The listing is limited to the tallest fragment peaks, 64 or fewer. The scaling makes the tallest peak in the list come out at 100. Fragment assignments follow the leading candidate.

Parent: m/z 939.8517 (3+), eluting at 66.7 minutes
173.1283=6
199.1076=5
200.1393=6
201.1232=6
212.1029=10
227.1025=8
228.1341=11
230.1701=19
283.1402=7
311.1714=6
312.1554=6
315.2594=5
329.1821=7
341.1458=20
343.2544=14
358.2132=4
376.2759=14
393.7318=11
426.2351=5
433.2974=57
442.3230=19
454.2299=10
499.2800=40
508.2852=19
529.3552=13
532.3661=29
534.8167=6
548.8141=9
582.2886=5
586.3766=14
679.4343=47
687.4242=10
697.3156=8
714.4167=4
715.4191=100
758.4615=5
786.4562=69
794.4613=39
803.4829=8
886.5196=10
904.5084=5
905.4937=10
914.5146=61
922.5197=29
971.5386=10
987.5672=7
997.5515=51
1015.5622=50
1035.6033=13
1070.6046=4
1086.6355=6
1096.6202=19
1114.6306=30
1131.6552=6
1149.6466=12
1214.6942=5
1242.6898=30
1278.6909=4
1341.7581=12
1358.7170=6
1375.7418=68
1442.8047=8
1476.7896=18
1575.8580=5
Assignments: {"376.2759": "y(1) +K(tmt)", "433.2974": "y(2) +G", "532.3661": "y(3) +V", "679.4343": "y(4) +F", "794.4613": "y(5) +D", "922.5197": "y(6) +Q", "1035.6033": "y(7) +L", "1149.6466": "y(8) +N", "1278.6909": "y(9) +E", "1375.7418": "y(10) +P", "1476.7896": "y(11) +T", "1575.8580": "y(12) +V", "343.2544": "b(1) +(tmt)-I", "442.3230": "b(2) +V", "529.3552": "b(3) +S", "586.3766": "b(4) +G", "715.4191": "b(5) +E", "786.4562": "b(6) +A", "914.5146": "b(7) +Q", "1015.5622": "b(8) +T", "1114.6306": "b(9) +V", "1242.6898": "b(10) +Q", "1341.7581": "b(11) +V", "1442.8047": "b(12) +T", "904.5084": "y(6)-H2O", "905.4937": "y(6)-NH3", "1358.7170": "y(10)-NH3", "997.5515": "b(8)-H2O", "1096.6202": "b(9)-H2O", "315.2594": "a(1)", "687.4242": "a(5)", "758.4615": "a(6)", "886.5196": "a(7)", "987.5672": "a(8)", "1086.6355": "a(9)", "1214.6942": "a(10)", "173.1283": "int. TV-CO", "199.1076": "int. TP", "200.1393": "int. VQ-CO", "201.1232": "int. TV", "227.1025": "int. PE", "228.1341": "int. VQ", "311.1714": "int. QTV-H2O", "329.1821": "int. QTV", "341.1458": "int. PEN", "426.2351": "int. QVTP", "454.2299": "int. PENL", "582.2886": "int. PENLQ", "697.3156": "int. PENLQD", "230.1701": "whole tag"}
Putative peptide: (tmt)-IVSGEAQTVQVTPENLQDFVGK(tmt), 0.99
Molecular formula: C119[13C]8H207N29[15N]2O40
Monoisotopic mass: 2816.5326 Da
Precursor error: +0.2 ppm
Cleavages seen: 21 of 21
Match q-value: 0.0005
Taxon: Mus musculus
Precursor neutral mass: 2816.533 Da
Residues the ladder does not order: none

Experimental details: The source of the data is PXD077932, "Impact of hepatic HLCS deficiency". Organism of origin: Mus musculus. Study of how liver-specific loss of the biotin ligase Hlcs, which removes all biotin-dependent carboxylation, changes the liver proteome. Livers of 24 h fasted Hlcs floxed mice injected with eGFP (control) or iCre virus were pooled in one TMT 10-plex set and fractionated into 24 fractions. The peptides result from digestion with trypsin. The peptide ions were fragmented by HCD; the mass spectrometer was Orbitrap Fusion Lumos.